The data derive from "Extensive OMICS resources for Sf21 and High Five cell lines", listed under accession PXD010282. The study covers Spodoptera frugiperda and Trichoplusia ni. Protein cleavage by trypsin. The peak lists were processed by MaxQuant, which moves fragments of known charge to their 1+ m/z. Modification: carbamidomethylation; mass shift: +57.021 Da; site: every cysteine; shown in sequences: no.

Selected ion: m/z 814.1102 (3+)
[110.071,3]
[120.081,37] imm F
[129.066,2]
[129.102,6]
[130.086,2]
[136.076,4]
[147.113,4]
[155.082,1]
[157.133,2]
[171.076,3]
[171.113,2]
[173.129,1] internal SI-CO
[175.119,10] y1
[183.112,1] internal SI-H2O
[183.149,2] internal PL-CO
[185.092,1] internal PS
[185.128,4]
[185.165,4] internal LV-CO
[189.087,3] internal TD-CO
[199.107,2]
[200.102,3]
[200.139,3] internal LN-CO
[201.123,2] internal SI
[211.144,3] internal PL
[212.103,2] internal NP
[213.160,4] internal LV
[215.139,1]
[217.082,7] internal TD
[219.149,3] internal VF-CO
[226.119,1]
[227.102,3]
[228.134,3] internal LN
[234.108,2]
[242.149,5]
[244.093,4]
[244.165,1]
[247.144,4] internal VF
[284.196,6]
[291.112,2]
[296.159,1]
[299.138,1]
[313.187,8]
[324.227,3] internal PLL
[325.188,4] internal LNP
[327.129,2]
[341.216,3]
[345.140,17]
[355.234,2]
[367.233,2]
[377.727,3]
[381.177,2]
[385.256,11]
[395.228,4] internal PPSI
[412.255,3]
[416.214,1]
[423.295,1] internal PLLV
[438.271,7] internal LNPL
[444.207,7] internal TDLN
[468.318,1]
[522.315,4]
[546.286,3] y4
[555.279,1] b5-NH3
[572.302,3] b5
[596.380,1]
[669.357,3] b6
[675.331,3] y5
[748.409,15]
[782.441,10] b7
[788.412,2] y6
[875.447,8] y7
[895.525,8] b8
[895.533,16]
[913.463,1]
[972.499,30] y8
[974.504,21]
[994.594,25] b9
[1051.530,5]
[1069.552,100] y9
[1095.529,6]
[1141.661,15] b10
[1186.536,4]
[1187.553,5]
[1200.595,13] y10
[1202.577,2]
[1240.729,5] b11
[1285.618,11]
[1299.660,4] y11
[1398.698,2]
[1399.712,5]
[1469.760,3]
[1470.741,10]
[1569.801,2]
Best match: KTDLNPLLVFVMPPSIEELER (confidence 99%)
Mods: none
Theoretical neutral mass: 2439.3083 Da
Precursor mass error: +0.2 ppm
Share of listed intensity explained: 60%
Backbone bonds with an ion: 14 of 20
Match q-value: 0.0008
Order not fixed by the main ion series: K1-N5, E18-E20